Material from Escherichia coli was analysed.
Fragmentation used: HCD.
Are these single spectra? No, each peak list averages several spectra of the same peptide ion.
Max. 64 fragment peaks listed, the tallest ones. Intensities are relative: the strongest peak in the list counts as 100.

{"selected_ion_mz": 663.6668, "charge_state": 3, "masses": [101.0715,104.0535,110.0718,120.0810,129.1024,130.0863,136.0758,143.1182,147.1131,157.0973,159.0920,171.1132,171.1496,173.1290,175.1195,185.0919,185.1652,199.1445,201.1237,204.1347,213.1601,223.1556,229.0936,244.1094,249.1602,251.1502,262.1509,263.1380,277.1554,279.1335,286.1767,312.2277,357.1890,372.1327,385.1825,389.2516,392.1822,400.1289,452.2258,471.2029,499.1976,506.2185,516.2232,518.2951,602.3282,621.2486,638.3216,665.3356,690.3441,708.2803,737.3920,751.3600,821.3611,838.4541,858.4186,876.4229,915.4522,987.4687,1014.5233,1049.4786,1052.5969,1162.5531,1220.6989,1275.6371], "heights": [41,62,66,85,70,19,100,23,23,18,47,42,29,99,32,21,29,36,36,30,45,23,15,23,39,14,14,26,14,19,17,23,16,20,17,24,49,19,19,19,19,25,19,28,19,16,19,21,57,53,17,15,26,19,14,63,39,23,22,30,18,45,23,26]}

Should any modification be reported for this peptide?
Negative.

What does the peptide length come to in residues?
The peptide has 19 residues.

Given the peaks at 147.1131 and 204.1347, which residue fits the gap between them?
The separation is 57.0216, consistent with glycine (G) at residue mass 57.0215.

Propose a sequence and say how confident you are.
MGNNVVVLGTQWGDEGKGK (very strong, 99%)

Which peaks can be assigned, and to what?
101.07: Imm-Q, 104.05: Imm-M, 129.10: y1-H2O, 130.09: y1-NH3, 147.11: y1, 159.09: Imm-W, 204.13: y2, 312.23: int. VVL, 385.18: int. GNNV, 389.25: y4, 400.13: b4-NH3, 499.20: b5-NH3, 516.22: b5, 518.30: y5, 638.32: y12(2+), 690.34: y7, 737.39: y14(2+), 858.42: y8-H2O, 876.42: y8, 1162.55: y11, 1275.64: y12

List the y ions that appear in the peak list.
y1, y2, y4, y5, y7, y8, y11, y12 and y14.

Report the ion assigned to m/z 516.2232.
The identity of the m/z 516.2232 peak is b5: the first 5 residues (MGNNV), charge 1+.

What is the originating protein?
Adenylosuccinate synthetase (purA, P0A7D4), residues 1 to 19.

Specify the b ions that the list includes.
b5.